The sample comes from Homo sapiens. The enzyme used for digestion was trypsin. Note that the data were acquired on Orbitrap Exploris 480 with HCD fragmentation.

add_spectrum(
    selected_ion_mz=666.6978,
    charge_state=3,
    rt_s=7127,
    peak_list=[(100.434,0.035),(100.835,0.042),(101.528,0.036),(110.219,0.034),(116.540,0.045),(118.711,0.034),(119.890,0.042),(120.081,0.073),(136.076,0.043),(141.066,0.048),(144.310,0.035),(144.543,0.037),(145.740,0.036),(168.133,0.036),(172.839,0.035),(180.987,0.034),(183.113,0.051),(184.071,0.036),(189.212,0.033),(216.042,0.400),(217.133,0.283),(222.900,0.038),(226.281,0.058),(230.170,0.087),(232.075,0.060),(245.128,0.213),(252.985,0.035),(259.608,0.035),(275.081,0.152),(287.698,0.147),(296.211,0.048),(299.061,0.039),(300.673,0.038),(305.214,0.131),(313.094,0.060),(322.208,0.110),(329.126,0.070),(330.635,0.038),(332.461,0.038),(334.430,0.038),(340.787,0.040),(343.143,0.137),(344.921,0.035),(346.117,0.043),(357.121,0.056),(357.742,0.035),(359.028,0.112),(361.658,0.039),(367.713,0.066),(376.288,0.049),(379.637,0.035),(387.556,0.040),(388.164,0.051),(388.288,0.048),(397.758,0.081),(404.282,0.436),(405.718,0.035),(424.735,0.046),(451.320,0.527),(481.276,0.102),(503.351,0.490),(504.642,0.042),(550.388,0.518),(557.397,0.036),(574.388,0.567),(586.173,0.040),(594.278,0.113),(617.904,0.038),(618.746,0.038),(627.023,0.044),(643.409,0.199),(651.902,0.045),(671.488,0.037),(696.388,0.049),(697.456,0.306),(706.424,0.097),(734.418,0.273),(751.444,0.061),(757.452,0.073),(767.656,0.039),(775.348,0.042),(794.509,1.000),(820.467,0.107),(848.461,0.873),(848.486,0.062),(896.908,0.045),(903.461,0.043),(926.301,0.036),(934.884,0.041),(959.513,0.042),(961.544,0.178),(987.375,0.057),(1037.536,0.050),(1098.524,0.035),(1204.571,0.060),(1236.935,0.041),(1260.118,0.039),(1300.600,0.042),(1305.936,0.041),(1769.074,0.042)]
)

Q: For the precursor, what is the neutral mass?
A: (m/z − 1.00728) × 3 = 1997.072 Da.

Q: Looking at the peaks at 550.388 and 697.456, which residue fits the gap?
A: Spacing 147.068 -> phenylalanine (F), residue mass 147.068.

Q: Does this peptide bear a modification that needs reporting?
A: Yes, it carries a TMTpro tag on the N-terminus, carbamidomethylation on C4, phosphorylation on Y7 and a TMTpro tag on K11.

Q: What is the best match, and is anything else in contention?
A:
1) [+304.2071]-VVAC[+57.0215]NLY[+79.9663]PFVK[+304.2071] (confidence 99%)

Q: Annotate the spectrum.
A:
mz,ion
120.08,Imm-F
136.08,Imm-Y
216.04,Imm-Y(ph)
217.13,int PF-CO
232.08,int AC[+57.0215]
245.13,int PF
275.08,int C[+57.0215]N
305.21,cleaved tag
329.13,int LY[+79.9663]-CO
346.12,int AC[+57.0215]N
357.12,int LY[+79.9663]
376.29,a1
388.16,int C[+57.0215]NL
397.76,y4++
404.28,b1
451.32,y1
503.35,b2
550.39,y2
574.39,b3
697.46,y3
706.42,a4
734.42,b4
794.51,y4
820.47,a5
848.46,b5
961.54,b6
1037.54,y5
1204.57,b7

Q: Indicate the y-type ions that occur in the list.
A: y1, y2, y3, y4 and y5.

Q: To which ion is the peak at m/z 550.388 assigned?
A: m/z: 550.388 | Ion: y2 | Description: the last 2 residues (VK), charge 1+

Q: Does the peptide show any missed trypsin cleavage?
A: None.

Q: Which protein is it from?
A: Bifunctional purine biosynthesis protein ATIC (ATIC, P31939), residues 98 to 108.